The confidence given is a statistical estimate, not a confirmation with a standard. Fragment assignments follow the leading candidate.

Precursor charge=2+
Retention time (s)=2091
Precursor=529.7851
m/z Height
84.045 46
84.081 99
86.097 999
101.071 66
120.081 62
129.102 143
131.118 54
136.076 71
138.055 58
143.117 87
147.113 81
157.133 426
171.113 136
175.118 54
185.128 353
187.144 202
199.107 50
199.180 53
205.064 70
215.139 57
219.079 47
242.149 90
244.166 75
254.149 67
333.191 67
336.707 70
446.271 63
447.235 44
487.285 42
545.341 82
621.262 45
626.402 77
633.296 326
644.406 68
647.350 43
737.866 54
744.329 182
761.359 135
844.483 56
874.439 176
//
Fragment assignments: 147.113 is y1 +K, 333.191 is y2 +W, 447.235 is y3 +N, 633.296 is y5 +GE, 761.359 is y6 +Q, 874.439 is y7 +L, 185.128 is b2 +AL, 129.102 is y1-H2O, 744.329 is y6-NH3, 157.133 is a2, 242.149 is int(LQ), 84.045 is immonium E-H2O, 84.081 is immonium K-NH3, 86.097 is immonium L/I, 101.071 is immonium Q
Best candidate: ALLQGENWK
Conf.: 0.99
Modifications: none
Molecular formula: C48H75N13O14
Calculated monoisotopic mass: 1057.5556 Da
Precursor mass error: +0.0 ppm
Intensity explained: 65%
Bond coverage: 6 of 8
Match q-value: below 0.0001
From protein: Glycerophosphodiester phosphodiesterase GDE1 (SMACR_02434, A0A8S8ZNP5)
Residues: 439-447
Order taken from the database: A1-L2, G5-E6

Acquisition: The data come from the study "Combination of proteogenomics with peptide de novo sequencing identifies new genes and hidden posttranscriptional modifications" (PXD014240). Taxon: Sordaria macrospora. Experimental condition: strain: R19027 (wild type); genotype: wild type; genome: PRJNA391581; material: mycelium; time: 7 days; medium: BMM liquid medium; method: trypsin digestion, pH 8. Proteolysis: trypsin.